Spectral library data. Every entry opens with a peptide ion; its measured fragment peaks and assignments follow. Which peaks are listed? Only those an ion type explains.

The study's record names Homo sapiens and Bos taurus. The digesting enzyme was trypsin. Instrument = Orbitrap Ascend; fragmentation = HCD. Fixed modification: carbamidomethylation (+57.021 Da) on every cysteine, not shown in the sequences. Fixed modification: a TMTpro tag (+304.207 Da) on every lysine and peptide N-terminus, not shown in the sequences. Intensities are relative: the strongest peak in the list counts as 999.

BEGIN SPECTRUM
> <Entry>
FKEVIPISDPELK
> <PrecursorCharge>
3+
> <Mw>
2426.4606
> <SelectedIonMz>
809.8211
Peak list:
305.214 [140] = intact tag
451.319 [354] = y1
507.313 [190] = b3²⁺
556.844 [562] = b4²⁺
564.404 [178] = y2
601.862 [140] = y8²⁺
613.383 [999] = b5²⁺
790.489 [654] = y4
819.486 [485] = b9²⁺
992.561 [186] = y6
1202.702 [228] = y8
END SPECTRUM
Conf.: secure, 99%

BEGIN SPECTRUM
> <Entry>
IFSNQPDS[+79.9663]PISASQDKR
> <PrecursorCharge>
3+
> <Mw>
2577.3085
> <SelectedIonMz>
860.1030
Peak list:
120.080 [103] = imm(F)
175.118 [121] = y1
304.211 [140] = y2²⁺
305.213 [189] = intact tag
390.299 [95] = a1
418.295 [204] = b1
548.297 [96] = y7²⁺
565.360 [82] = b2
607.416 [130] = y2
653.369 [249] = y9²⁺
687.881 [95] = y10-H3PO4²⁺
766.434 [92] = b4
827.444 [999] = precursor-H3PO4³⁺
854.096 [83] = precursor-H2O³⁺
894.495 [165] = b5
1095.592 [80] = y7
1106.568 [130] = b7
1175.593 [133] = b8-H3PO4
END SPECTRUM
Conf.: secure, 99%

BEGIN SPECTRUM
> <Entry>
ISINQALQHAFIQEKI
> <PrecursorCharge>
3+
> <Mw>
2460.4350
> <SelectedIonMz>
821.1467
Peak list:
243.105 [152] = int. NQ
418.294 [303] = b1
564.401 [318] = y2
645.377 [260] = y8²⁺
655.373 [643] = b9²⁺
690.891 [999] = b10²⁺
693.454 [328] = y3
764.424 [538] = b11²⁺
815.144 [181] = precursor-H2O³⁺
815.466 [342] = precursor-NH3³⁺
885.018 [181] = b13²⁺
931.550 [331] = b6
934.574 [363] = y5
1044.628 [346] = b7
1081.659 [725] = y6
1152.712 [481] = y7
1154.682 [593] = b8-H2O
1172.700 [475] = b8
1289.775 [291] = y8
END SPECTRUM
Conf.: secure, 99%

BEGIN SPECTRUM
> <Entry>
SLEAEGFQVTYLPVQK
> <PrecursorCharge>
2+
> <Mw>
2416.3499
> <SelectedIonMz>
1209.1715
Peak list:
305.211 [181] = intact tag
392.240 [131] = b1
451.313 [420] = y1
505.326 [95] = b2
579.382 [185] = y2
634.366 [181] = b3
705.399 [117] = b4
775.491 [999] = y4
834.440 [224] = b5
888.573 [209] = y5
891.464 [116] = b6
1038.530 [165] = b7
1051.646 [129] = y6
1166.595 [178] = b8
1265.671 [220] = b9
1366.698 [117] = b10
1511.745 [122] = b11-H2O
1529.759 [115] = b11
1642.839 [362] = b12
END SPECTRUM
Conf.: secure, 99%

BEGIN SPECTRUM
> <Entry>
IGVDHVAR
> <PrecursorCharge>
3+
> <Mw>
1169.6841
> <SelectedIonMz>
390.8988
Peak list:
158.091 [227] = y1-NH3
175.117 [981] = y1
209.138 [133] = int. HV-CO
225.097 [109] = int. DH-CO
237.135 [134] = int. HV
241.643 [465] = y4²⁺
246.153 [445] = y2
253.093 [174] = int. DH
290.151 [101] = y5-H2O²⁺
299.156 [197] = y5²⁺
305.212 [381] = intact tag
345.220 [830] = y3
384.891 [297] = precursor-H2O³⁺
385.231 [135] = precursor-NH3³⁺
413.739 [129] = b5²⁺
418.294 [315] = b1
475.316 [999] = b2
482.277 [865] = y4
546.393 [109] = a3
574.377 [207] = b3
597.307 [399] = y5
689.406 [772] = b4
753.395 [512] = y7
END SPECTRUM
Conf.: secure, 99%